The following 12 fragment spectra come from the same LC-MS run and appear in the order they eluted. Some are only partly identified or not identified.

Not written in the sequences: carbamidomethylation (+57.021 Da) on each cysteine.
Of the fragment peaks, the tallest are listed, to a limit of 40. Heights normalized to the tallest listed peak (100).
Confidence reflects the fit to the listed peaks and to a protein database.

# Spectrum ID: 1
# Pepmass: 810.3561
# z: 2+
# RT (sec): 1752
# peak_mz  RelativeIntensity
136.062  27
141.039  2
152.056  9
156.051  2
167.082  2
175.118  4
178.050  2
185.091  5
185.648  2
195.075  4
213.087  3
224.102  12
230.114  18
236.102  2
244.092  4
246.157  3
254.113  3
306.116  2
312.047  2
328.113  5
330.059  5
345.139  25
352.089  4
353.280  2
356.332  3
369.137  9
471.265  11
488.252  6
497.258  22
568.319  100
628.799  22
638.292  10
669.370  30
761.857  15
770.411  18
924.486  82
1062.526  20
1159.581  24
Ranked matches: {"TQDPSS[Phospho]PGTTPPQAR": "fairly confident"}
Modifications: phosphorylation on S6
Explained intensity: 66%
Precursor neutral mass: 1618.698 Da
Interpreted peaks:
175.118	y1
246.157	y2
471.265	y4
568.319	y5
669.370	y6
770.411	y7
924.486	y9
638.292	y12++
230.114	b2
345.139	b3
497.258	y10-H3PO4++
213.087	b2-NH3
328.113	b3-NH3
167.082	PS-H2O internal
185.091	PS internal
244.092	QD internal
352.089	PSS[Phospho] internal

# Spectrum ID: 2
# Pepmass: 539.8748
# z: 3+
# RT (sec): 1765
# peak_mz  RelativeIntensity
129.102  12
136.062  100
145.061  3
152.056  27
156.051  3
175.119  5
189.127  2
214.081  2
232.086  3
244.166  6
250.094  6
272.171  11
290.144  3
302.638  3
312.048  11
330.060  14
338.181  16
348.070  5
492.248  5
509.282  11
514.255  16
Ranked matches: {"SGSYSGRS[Phospho]PS[Phospho]PYGR": "doubtful", "SGS[Phospho]YSGRS[Phospho]PSPYGR": "doubtful", "SGS[Phospho]YSGRSPS[Phospho]PYGR": "doubtful", "SGSY[Phospho]SGRS[Phospho]PSPYGR": "doubtful"}
These differ only in where the modification sits.
Precursor neutral mass: 1616.603 Da
Interpreted peaks for the leading candidate:
175.119	y1
492.248	y4
145.061	b2
214.081	b3-H2O

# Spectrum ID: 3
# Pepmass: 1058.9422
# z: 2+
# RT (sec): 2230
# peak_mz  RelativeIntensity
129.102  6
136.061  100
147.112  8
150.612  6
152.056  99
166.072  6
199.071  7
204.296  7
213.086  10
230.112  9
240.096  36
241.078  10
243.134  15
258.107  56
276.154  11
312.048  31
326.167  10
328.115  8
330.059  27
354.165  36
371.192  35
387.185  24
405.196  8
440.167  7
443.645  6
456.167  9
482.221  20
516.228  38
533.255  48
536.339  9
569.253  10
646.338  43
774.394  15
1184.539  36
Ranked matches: {"QEIESETTS[Phospho]EEQIQEEK": "tentative", "QEIESETT[Phospho]SEEQIQEEK": "doubtful", "QEIESET[Phospho]TSEEQIQEEK": "doubtful", "QEIES[Phospho]ETTSEEQIQEEK": "doubtful"}
These differ only in where the modification sits.
Precursor neutral mass: 2115.870 Da
Interpreted peaks for the leading candidate:
147.112	y1
276.154	y2
405.196	y3
533.255	y4
646.338	y5
774.394	y6
258.107	b2
371.192	b3
129.102	y1-H2O
387.185	y3-H2O
516.228	y4-NH3
240.096	b2-H2O
241.078	b2-NH3
354.165	b3-NH3
482.221	b4-H2O
569.253	b5-H2O
230.112	a2
243.134	EI internal

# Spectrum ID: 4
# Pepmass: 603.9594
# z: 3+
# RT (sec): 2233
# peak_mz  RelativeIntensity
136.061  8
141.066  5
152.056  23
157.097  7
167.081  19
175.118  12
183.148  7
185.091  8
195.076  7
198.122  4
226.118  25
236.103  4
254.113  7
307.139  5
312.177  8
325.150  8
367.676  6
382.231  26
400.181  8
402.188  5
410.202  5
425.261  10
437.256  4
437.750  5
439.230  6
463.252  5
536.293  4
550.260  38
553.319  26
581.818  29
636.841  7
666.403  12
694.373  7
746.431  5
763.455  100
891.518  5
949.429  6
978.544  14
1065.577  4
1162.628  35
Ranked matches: {"AS[Phospho]PSPQPSSQPLQIHR": "leaning", "ASPS[Phospho]PQPSSQPLQIHR": "doubtful"}
These differ only in where the modification sits.
Precursor neutral mass: 1808.856 Da
Interpreted peaks for the leading candidate:
175.118	y1
312.177	y2
425.261	y3
553.319	y4
666.403	y5
763.455	y6
382.231	y6++
891.518	y7
978.544	y8
1065.577	y9
1162.628	y10
581.818	y10++
694.373	y12++
536.293	y4-NH3
746.431	y6-NH3
437.750	y7-NH3++
636.841	y11-H2O++
141.066	b2-H3PO4
325.150	b4-H3PO4
550.260	b6-H3PO4
949.429	b10-H3PO4
157.097	PS-CO internal
167.081	PS-H2O internal
185.091	PS internal
198.122	PQ-CO internal
226.118	PQ internal
400.181	QPSS internal
410.202	PSPQ internal

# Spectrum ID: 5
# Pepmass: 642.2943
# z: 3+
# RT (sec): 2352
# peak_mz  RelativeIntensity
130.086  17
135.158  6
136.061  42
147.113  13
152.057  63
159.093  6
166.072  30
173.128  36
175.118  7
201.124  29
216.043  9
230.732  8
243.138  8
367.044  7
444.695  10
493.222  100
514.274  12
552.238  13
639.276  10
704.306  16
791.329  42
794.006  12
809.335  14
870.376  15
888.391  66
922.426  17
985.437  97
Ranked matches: {"LSLEGDHSTPPSAY[Phospho]GSVK": "fairly confident"}
Modifications: phosphorylation on Y14
Explained intensity: 66%
Precursor neutral mass: 1923.861 Da
Interpreted peaks:
147.113	y1
704.306	y6
791.329	y7
888.391	y8
444.695	y8++
985.437	y9
493.222	y9++
201.124	b2
130.086	y1-NH3
870.376	y8-H2O
922.426	b9-H2O
173.128	a2
216.043	imm. Y(ph)

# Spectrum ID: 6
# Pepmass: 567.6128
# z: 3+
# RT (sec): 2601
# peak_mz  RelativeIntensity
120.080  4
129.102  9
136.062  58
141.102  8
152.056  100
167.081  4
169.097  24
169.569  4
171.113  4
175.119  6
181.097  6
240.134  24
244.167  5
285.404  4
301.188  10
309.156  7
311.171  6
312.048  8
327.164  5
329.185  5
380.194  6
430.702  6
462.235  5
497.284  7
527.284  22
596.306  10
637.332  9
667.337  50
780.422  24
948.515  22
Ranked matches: {"LGSAPAASPALAS[Phospho]PEGPK": "confident"}
Modifications: phosphorylation on S13
Explained intensity: 53%
Precursor neutral mass: 1699.817 Da
Interpreted peaks:
244.167	y2
301.188	y3
527.284	y5
171.113	b2
329.185	b4
129.102	y1-H2O
596.306	y6-H3PO4
667.337	y7-H3PO4
780.422	y8-H3PO4
430.702	y8-H2O++
948.515	y10-H3PO4
240.134	b3-H2O
311.171	b4-H2O
637.332	b8-H2O
141.102	AP-CO internal
169.097	AP internal
327.164	SAPA internal

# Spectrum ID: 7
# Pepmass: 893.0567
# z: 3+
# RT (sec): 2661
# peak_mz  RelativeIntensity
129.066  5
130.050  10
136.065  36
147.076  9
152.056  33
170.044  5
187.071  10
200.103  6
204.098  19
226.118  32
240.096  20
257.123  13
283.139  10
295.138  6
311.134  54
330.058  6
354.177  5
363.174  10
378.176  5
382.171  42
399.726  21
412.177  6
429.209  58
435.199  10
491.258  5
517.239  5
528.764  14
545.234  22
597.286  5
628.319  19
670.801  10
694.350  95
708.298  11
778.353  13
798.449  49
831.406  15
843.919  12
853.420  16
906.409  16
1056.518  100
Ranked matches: {"QQAAYYAQTS[Phospho]PQGM[Oxidation]PQHPPAPQGQ": "leaning", "QQAAYYAQT[Phospho]SPQGM[Oxidation]PQHPPAPQGQ": "doubtful"}
These differ only in where the modification sits.
Precursor neutral mass: 2676.148 Da
Interpreted peaks for the leading candidate:
147.076	y1
204.098	y2
429.209	y4
694.350	y7
831.406	y8
1056.518	y10
528.764	y10++
257.123	b2
129.066	y1-H2O
130.050	y1-NH3
187.071	y2-NH3
412.177	y4-NH3
240.096	b2-NH3
311.134	b3-NH3
382.171	b4-NH3
545.234	b5-NH3
708.298	b6-NH3
778.353	b7-H2O
906.409	b8-H2O
200.103	QA internal
226.118	PQ internal
283.139	PQG internal
354.177	APQG internal
363.174	PQH internal
491.258	PPAPQ internal
628.319	PQHPPA internal

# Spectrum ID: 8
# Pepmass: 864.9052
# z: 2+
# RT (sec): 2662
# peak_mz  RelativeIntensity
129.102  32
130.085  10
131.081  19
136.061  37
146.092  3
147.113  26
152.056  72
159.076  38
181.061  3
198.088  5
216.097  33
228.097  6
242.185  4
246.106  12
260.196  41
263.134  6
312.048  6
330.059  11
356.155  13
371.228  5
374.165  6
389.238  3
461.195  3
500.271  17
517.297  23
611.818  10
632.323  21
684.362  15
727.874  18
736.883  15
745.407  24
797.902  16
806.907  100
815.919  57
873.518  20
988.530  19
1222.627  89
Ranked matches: {"SASQSS[Phospho]LDKLDQELK": "leaning", "SASQS[Phospho]SLDKLDQELK": "doubtful"}
These differ only in where the modification sits.
Precursor neutral mass: 1727.796 Da
Interpreted peaks for the leading candidate:
147.113	y1
260.196	y2
389.238	y3
517.297	y4
632.323	y5
745.407	y6
988.530	y8
159.076	b2
246.106	b3
374.165	b4
461.195	b5
129.102	y1-H2O
130.085	y1-NH3
242.185	y2-H2O
371.228	y3-H2O
500.271	y4-NH3
736.883	y13-H3PO4++
228.097	b3-H2O
356.155	b4-H2O
131.081	a2
815.919	precursor-H3PO4++
198.088	SQ-H2O internal
216.097	SQ internal

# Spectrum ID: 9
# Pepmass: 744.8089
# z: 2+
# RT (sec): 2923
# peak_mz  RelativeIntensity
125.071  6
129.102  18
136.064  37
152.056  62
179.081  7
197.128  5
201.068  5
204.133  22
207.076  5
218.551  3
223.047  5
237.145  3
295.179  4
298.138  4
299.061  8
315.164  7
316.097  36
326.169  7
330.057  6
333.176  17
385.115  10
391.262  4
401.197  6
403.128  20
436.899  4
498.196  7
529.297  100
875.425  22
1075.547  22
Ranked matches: {"S[Phospho]MDSLCSVPVEGK": "confident"}
Modifications: phosphorylation on S1
Explained intensity: 61%
Precursor neutral mass: 1487.603 Da
Interpreted peaks:
204.133	y2
333.176	y3
529.297	y5
875.425	y8
1075.547	y10
129.102	y1-H2O
315.164	y3-H2O
201.068	b2-H3PO4
316.097	b3-H3PO4
403.128	b4-H3PO4
197.128	VP internal
326.169	PVE internal

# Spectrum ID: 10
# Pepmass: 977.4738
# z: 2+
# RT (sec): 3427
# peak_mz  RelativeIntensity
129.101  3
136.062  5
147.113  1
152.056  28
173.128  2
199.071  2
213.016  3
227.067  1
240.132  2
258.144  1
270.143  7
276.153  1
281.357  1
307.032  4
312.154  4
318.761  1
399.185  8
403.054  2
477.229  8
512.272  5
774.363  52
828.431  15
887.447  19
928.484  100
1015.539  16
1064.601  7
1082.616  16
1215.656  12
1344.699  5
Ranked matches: {"SLS[Phospho]ELESLKLPAESNEK": "fairly confident"}
Modifications: phosphorylation on S3
Explained intensity: 82%
Precursor neutral mass: 1952.933 Da
Interpreted peaks:
147.113	y1
276.153	y2
477.229	y4
774.363	y7
887.447	y8
1015.539	y9
1215.656	y11
1344.699	y12
129.101	y1-H2O
258.144	y2-H2O
828.431	y15-H3PO4++
270.143	b3-H3PO4
399.185	b4-H3PO4
512.272	b5-H3PO4
1082.616	b10-H3PO4
173.128	a2
928.484	precursor-H3PO4++

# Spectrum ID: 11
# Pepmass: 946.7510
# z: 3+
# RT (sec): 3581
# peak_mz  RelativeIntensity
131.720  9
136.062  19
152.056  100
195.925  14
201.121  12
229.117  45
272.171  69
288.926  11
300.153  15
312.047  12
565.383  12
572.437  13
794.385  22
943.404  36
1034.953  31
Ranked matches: {"LDAQSLNLSQEDFDRYMSGQTS[Phospho]PR": "tentative"}
Precursor neutral mass: 2837.231 Da
Interpreted peaks:
272.171	y2
229.117	b2
300.153	b3
943.404	y16-H3PO4++
201.121	a2

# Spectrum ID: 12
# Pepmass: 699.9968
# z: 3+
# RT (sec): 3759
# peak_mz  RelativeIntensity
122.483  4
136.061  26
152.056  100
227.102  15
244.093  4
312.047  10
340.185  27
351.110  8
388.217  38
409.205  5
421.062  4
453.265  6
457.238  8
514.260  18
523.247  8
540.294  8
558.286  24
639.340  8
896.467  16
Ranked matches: {"IPEISIQDM[Oxidation]TAQVTS[Phospho]PSGK": "fairly confident"}
Modifications: oxidation on M9 and phosphorylation on S15
Explained intensity: 37%
Precursor neutral mass: 2096.969 Da
Interpreted peaks:
388.217	y4
340.185	b3
453.265	b4
540.294	b5
896.467	b8
457.238	y5-H3PO4
558.286	y6-H3PO4

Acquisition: Species sampled: Homo sapiens. Sample conditions: material: cancer cell line. Digestion was done with trypsin. Tandem mass spectra were obtained on Q Exactive Plus.